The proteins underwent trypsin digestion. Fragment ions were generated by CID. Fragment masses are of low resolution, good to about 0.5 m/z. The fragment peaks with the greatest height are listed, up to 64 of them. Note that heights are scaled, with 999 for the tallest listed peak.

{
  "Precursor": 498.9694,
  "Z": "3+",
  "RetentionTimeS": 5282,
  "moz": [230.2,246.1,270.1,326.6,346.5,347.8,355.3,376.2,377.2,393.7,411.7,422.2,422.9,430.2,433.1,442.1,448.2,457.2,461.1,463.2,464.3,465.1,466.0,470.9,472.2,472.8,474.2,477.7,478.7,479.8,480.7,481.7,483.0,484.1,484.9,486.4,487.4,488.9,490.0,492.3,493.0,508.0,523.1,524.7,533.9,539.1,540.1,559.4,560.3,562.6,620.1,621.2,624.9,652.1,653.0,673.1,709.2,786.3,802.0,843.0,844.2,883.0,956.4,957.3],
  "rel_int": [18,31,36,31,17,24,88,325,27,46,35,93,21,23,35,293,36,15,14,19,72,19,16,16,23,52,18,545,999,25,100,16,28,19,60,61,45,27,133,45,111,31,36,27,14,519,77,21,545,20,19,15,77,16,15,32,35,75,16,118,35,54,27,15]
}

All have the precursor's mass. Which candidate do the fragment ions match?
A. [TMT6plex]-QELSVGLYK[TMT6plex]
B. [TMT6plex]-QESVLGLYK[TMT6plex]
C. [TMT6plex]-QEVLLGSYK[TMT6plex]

Choice B, [TMT6plex]-QESVLGLYK[TMT6plex]. For the b and y ions, the match counts are 12 for A, 14 for B and 5 for C.

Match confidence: secure, 99%
Explained peaks: 355.3 is y4++, 376.2 is y1, 377.2 is y1 13C, 393.7 is b5++, 411.7 is y5++, 422.2 is b6++, 478.7 is b7++, 493.0 is precursor-H2O+++, 539.1 is y2, 540.1 is y2 13C, 560.3 is b8++, 673.1 is b4, 709.2 is y4, 786.3 is b5, 956.4 is b7, 957.3 is b7 13C